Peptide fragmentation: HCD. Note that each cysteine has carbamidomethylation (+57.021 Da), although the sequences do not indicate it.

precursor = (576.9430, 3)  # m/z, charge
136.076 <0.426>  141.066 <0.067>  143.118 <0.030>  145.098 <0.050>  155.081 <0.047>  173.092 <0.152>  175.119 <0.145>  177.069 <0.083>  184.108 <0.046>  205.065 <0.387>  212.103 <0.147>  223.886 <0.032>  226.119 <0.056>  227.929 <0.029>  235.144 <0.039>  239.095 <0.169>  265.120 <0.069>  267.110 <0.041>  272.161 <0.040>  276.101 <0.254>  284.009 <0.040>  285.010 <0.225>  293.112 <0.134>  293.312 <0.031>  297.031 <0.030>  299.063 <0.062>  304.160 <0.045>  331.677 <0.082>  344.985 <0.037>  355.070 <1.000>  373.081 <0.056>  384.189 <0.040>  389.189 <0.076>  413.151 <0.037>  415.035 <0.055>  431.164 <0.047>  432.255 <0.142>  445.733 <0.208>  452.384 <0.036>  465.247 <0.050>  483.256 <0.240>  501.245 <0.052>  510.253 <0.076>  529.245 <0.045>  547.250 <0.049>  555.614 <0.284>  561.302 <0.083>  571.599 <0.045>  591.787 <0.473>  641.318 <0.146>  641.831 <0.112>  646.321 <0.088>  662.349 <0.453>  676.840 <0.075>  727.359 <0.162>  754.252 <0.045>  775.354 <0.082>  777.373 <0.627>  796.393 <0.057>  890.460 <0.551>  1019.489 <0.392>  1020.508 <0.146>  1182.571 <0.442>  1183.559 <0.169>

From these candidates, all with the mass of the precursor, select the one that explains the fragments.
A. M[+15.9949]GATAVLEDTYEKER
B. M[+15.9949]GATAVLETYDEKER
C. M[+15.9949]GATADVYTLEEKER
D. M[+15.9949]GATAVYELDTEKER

Candidate D: M[+15.9949]GATAVYELDTEKER.

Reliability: almost certain, 99%
Interpreted peaks: 136.076 -> Imm-Y | 141.066 -> b2-CH4SO | 145.098 -> internal AT-CO | 155.081 -> internal AT-H2O | 173.092 -> internal AT | 175.119 -> y1 | 177.069 -> a2 | 205.065 -> b2 | 212.103 -> b3-CH4SO | 265.120 -> internal YE-CO | 272.161 -> internal TAV | 276.101 -> b3 | 293.112 -> internal YE | 304.160 -> y2 | 331.677 -> y5^2 | 384.189 -> b5-CH4SO | 389.189 -> y6^2 | 432.255 -> y3 | 445.733 -> y7^2 | 483.256 -> b6-CH4SO | 501.245 -> y8-H2O^2 | 510.253 -> y8^2 | 529.245 -> b6-H2O | 547.250 -> b6 | 561.302 -> y4 | 591.787 -> y9^2 | 641.318 -> y10^2 | 646.321 -> b7-CH4SO | 662.349 -> y5 | 676.840 -> y11^2 | 727.359 -> y12^2 | 777.373 -> y6 | 890.460 -> y7 | 1019.489 -> y8 | 1182.571 -> y9